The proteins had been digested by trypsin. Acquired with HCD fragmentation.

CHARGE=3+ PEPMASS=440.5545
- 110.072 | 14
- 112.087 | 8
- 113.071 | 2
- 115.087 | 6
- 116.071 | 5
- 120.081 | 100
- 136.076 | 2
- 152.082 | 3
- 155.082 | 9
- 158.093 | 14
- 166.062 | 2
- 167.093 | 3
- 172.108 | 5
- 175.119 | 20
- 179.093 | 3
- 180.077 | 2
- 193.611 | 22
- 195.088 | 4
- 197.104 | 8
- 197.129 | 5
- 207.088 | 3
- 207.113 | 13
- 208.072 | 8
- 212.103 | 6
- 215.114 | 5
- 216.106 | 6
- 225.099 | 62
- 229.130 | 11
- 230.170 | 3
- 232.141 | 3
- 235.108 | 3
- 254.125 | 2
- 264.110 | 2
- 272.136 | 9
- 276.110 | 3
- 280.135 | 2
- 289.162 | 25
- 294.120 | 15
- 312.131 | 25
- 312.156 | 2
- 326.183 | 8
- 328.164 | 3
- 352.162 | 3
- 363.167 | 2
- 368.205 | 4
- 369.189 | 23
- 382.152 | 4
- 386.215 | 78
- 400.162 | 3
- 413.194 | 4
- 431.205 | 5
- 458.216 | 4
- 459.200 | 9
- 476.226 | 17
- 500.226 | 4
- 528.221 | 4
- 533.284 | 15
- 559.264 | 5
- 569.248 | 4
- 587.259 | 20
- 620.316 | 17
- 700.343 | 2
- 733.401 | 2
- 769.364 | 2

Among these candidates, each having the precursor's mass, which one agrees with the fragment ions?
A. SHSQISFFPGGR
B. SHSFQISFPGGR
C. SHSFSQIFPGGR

The answer is B.

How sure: 99%
Fragment matches: immonium H at 110.072; immonium R-NH3 at 112.087; immonium F at 120.081; int. PG at 155.082; y1-NH3 at 158.093; y1 at 175.119; y4²⁺ at 193.611; a2 at 197.104; b2-H2O at 207.088; int. SF-CO at 207.113; int. PGG at 212.103; y2-NH3 at 215.114; b2 at 225.099; y2 at 232.141; int. SF at 235.108; y3-NH3 at 272.136; y3 at 289.162; b3-H2O at 294.120; b3 at 312.131; int. SFQ at 363.167; y4-H2O at 368.205; y4-NH3 at 369.189; y4 at 386.215; a4 at 431.205; b4 at 459.200; int. HSFQ at 500.226; y5 at 533.284; a5 at 559.264; b5-H2O at 569.248; b5 at 587.259; y6 at 620.316; b6 at 700.343; y7 at 733.401; b7-H2O at 769.364